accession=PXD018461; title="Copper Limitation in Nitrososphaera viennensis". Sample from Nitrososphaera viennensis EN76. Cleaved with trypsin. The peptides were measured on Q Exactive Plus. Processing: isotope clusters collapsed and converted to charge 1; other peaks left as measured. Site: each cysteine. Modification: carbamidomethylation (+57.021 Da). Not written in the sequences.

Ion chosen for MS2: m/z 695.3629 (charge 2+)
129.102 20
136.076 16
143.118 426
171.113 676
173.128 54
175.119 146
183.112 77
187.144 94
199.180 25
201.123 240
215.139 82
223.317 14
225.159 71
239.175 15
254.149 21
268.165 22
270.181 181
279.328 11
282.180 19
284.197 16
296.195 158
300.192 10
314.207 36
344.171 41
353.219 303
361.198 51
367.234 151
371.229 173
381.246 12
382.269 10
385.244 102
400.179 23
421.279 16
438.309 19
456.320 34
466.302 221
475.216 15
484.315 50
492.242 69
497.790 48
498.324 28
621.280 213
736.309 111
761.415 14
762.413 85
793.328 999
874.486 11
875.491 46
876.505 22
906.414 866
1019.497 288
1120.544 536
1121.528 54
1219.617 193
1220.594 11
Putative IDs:
- AVVTLIGDEMWR 99%
Mods: none
Elemental formula: C62H100N16O18S
Explained intensity: 89%
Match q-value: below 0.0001
From protein: Putative aspartokinase (NVIE_021110, A0A060HLL3)
Peak annotations:
y6	793.328
y7	906.414
b2	171.113
y9	1120.544
a2	143.118
b4-18	353.219
y8	1019.497
int VT	201.123
b5-18	466.302
y4	621.280
y10	1219.617
b3	270.181
b4	371.229
int VTL-18	296.195
y1	175.119
y5	736.309
int TLIG	385.244
int TL-28	187.144
int TL	215.139
int VT-18	183.112
y3	492.242
int VT-28	173.128
y2	361.198
b5	484.315
y2-17	344.171
int VTL	314.207
a5	456.320
int VVT-18	282.180
int LIG	284.197
y3-17	475.216
int VVT	300.192